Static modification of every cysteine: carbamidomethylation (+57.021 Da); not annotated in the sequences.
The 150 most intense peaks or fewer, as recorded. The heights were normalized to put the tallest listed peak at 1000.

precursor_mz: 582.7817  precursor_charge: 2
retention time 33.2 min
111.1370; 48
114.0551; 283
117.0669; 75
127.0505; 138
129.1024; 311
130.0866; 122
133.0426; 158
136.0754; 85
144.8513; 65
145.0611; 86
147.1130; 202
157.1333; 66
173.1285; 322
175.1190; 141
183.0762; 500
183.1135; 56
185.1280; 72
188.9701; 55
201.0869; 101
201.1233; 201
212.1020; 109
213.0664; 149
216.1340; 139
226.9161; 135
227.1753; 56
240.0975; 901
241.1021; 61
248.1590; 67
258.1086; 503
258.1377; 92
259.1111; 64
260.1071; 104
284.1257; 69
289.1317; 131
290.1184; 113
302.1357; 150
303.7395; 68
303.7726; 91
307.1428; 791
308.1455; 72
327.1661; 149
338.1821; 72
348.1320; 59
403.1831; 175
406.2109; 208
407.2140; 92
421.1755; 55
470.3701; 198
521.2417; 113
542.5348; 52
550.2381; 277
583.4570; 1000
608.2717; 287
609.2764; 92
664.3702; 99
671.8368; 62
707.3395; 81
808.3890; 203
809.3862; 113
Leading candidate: (+42.01)-ASGVTVSDVCK (very high)
Chemical formula: C47H81N13O19S
Share of listed intensity explained: 67%
Species: Drosophila melanogaster
Neutral mass: 1163.549 Da
Stretches of unproven order: none
What each peak is:
114.06,b1
117.07,int(SG-CO)
127.05,int(SG-H2O)
129.10,y1-H2O
130.09,y1-NH3
133.04,immonium C(cam)
145.06,int(SG)
147.11,y1
173.13,int(VT-CO)
183.08,b2-H2O
183.11,int(VT-H2O)
201.09,b2
201.12,int(VT)
240.10,b3-H2O
241.10,b3-H2O iso1
258.11,b3
259.11,b3 iso1
260.11,int(VC)
284.13,int(VSD-H2O)
289.13,y2-H2O
290.12,y2-NH3
302.14,int(VSD)
307.14,y2
308.15,y2 iso1
403.18,int(TVSD)
406.21,y3
407.21,y3 iso1
521.24,y4
608.27,y5
609.28,y5 iso1
707.34,y6
808.39,y7
809.39,y7 iso1

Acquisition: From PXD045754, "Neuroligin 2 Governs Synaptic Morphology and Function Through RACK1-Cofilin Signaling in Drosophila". Origin (species): Drosophila melanogaster. The sample: extract: affinity pull-down. The peptides result from digestion with trypsin. Setup: Q Exactive, HCD.